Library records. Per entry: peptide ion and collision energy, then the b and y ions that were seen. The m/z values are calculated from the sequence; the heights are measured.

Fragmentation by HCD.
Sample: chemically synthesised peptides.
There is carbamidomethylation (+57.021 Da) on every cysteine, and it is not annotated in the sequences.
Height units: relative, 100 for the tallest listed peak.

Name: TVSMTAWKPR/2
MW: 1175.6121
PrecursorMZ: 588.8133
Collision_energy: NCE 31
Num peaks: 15
175.1190 6 y1
201.1234 25 b2
272.1717 15 y2
288.1554 11 b3
379.7190 8 y6(2+)
400.2667 8 y3
419.1959 1 b4
445.2393 6 y7(2+)
488.7553 33 y8(2+)
538.2895 7 y9(2+)
586.3460 15 y4
657.3831 20 y5
758.4308 34 y6
889.4713 15 y7
976.5033 100 y8

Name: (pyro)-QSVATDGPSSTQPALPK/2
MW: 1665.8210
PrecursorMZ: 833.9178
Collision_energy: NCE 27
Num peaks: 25
147.1128 5 y1
244.1656 100 y2
298.1397 11 b3
357.2496 7 y3
369.1768 17 b4
470.2245 11 b5
513.2849 4 y10(2+)
525.3395 35 y5
541.7957 3 y11(2+)
585.2515 4 b6
642.2729 8 b7
649.8329 5 y13(2+)
653.3981 3 y6
685.3515 3 y14(2+)
739.3257 2 b8
754.4457 9 y7
826.3577 4 b9
841.4778 6 y8
928.5098 2 y9
1025.5626 19 y10
1082.5841 25 y11
1142.4960 2 b12
1197.6110 17 y12
1298.6587 4 y13
1423.6699 3 b15

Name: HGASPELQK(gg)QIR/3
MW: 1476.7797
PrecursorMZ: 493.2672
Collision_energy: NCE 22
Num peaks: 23
175.1190 26 y1
195.0876 3 b2
225.6084 3 b5(2+)
288.2030 14 y2
290.1297 10 b6(2+)
329.7034 10 y4(2+)
346.6718 20 b7(2+)
353.1568 12 b4
393.7327 18 y5(2+)
416.2616 32 y3
450.2747 44 y6(2+)
531.7700 15 b9(2+)
563.3224 7 y8(2+)
579.2521 100 b6
595.7993 9 b10(2+)
606.8384 3 y9(2+)
652.3413 12 b11(2+)
658.3995 63 y4
670.8677 12 y11(2+)
692.3362 35 b7
786.4581 44 y5
820.3948 22 b8
899.5421 13 y6

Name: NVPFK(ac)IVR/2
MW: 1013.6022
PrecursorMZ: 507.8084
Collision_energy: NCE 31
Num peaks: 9
175.1190 4 y1
214.1186 10 b2
274.1874 2 y2
352.7263 2 y5(2+)
387.2714 4 y3
401.2527 85 y6(2+)
557.3770 13 y4
704.4454 14 y5
801.4981 100 y6

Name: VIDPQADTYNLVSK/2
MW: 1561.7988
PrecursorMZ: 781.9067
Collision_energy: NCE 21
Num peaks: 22
213.1598 9 b2
234.1448 6 y2
328.1867 13 b3
333.2133 3 y3
553.2980 2 b5
560.3402 1 y5
569.7906 2 y10(2+)
618.3170 100 y11(2+)
624.3351 4 b6
675.8304 48 y12(2+)
723.4036 2 y6
732.3724 2 y13(2+)
739.3621 1 b7
824.4512 2 y7
939.4782 7 y8
1010.5153 8 y9
1117.5160 2 b10
1138.5739 2 y10
1230.6001 2 b11
1235.6266 18 y11
1329.6685 2 b12
1350.6536 18 y12

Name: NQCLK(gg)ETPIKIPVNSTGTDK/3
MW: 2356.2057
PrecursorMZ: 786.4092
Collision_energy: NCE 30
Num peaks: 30
147.1128 6 y1
243.1088 23 b2
262.1397 3 y2
363.1874 1 y3
403.1394 12 b3
420.2089 4 y4
459.7300 14 y9(2+)
516.2720 6 y10(2+)
521.2566 3 y5
580.3195 4 y11(2+)
608.2886 5 y6
663.8453 3 b10(2+)
685.3879 8 y13(2+)
720.3874 6 b11(2+)
722.3315 10 y7
735.9117 9 y14(2+)
758.3614 5 b5
800.4330 8 y15(2+)
821.4000 4 y8
887.4040 2 b6
918.4527 100 y9
921.5020 17 y16(2+)
969.5093 2 b16(2+)
978.0440 16 y17(2+)
988.4517 5 b7
1031.5367 15 y10
1058.0593 39 y18(2+)
1159.6317 7 y11
1198.5885 6 b9
1369.7686 3 y13

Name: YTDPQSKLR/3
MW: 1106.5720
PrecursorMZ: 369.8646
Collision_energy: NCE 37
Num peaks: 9
175.1190 32 y1
288.2030 18 y2
316.1979 3 y5(2+)
364.7243 62 y6(2+)
416.2980 14 y3
422.2378 3 y7(2+)
503.3300 100 y4
631.3886 81 y5
728.4413 62 y6

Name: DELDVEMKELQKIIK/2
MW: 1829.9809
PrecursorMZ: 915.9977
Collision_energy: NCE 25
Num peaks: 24
147.1128 12 y1
245.0768 31 b2
260.1969 41 y2
358.1609 8 b3
373.2809 22 y3
501.3759 10 y4
572.2562 22 b5
629.4344 8 y5
679.9074 57 y11(2+)
701.2988 24 b6
729.8609 8 b12(2+)
737.4209 22 y12(2+)
742.5186 12 y6
786.4029 80 b13(2+)
793.9630 47 y13(2+)
832.3393 10 b7
842.9449 100 b14(2+)
858.4843 51 y14(2+)
871.5612 24 y7
999.6561 22 y8
1089.4768 10 b9
1130.6965 22 y9
1259.7391 16 y10
1330.6195 12 b11

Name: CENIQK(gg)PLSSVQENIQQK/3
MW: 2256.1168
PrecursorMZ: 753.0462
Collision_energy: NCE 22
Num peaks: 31
147.1128 14 y1
275.1714 11 y2
290.0805 23 b2
403.2299 14 y3
404.1234 31 b3
444.2327 14 y7(2+)
492.7320 4 b7(2+)
493.7669 5 y8(2+)
516.3140 7 y4
517.2075 38 b4
537.2829 5 y9(2+)
549.2740 14 b8(2+)
580.7990 6 y10(2+)
592.7900 11 b9(2+)
630.3569 19 y5
636.3061 11 b10(2+)
645.2661 35 b5
685.8674 78 y12(2+)
749.8696 13 b12(2+)
759.3995 49 y6
806.9363 42 y13(2+)
814.3909 9 b13(2+)
870.9656 37 y14(2+)
887.4581 100 y7
927.5076 14 y15(2+)
984.5291 27 y16(2+)
986.5266 19 y8
1073.5586 28 y9
1097.5408 11 b8
1160.5906 35 y10
1370.7274 28 y12

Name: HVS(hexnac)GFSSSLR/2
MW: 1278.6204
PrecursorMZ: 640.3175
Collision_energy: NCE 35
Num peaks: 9
175.1190 17 y1
237.1346 100 b2
288.2030 2 y2
462.2671 3 y4
549.2991 9 y5
696.3675 4 y6
753.3890 24 y7
1043.5004 17 y8
1142.5688 5 y9

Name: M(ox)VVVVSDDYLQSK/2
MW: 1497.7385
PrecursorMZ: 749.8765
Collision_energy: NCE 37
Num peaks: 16
147.1128 5 y1
234.1448 14 y2
247.1111 83 b2
346.1795 100 b3
362.2034 21 y3
445.2479 11 b4
475.2875 20 y4
544.3163 1 b5
638.3508 16 y5
753.3777 8 y6
861.4022 1 b8
868.4047 3 y7
955.4367 20 y8
1054.5051 19 y9
1153.5735 16 y10
1252.6420 10 y11